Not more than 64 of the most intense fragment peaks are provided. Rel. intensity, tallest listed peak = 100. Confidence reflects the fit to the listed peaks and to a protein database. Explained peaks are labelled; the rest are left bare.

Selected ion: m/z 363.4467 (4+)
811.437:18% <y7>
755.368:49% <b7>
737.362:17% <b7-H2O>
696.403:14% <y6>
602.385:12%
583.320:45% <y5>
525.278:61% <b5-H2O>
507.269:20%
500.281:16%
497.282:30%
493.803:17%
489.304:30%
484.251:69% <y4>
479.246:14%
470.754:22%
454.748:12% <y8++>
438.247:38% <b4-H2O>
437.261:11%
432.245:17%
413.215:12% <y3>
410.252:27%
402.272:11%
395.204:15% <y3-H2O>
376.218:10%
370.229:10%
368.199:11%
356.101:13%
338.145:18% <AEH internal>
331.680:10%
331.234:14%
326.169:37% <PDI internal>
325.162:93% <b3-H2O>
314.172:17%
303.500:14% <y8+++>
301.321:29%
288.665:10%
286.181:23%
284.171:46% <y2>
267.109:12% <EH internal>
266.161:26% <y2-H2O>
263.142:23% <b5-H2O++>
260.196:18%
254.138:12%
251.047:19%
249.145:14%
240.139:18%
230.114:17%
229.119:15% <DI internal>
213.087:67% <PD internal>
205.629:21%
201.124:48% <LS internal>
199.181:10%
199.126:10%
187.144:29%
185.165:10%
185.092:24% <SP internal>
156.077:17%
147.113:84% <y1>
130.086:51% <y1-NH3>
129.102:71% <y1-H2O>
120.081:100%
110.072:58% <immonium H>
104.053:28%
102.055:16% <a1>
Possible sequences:
1. EGRLSPDIVAEHK	99%
Modified residues: none | Formula: C62H103N19O21 | Monoisotopic mass: 1449.7576 Da | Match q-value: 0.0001 | Source protein: NAD(P)H dehydrogenase [quinone] 1 (Nqo1, Q64669) | Protein positions: 78-90 | Protein's organism: Mus musculus | Precursor neutral mass: 1449.758 Da

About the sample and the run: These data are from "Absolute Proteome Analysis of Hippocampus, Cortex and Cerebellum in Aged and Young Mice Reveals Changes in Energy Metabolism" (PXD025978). Biological source: Mus musculus. Proteins were cut into peptides with trypsin. Fragmentation by HCD; spectra measured on Q Exactive HF.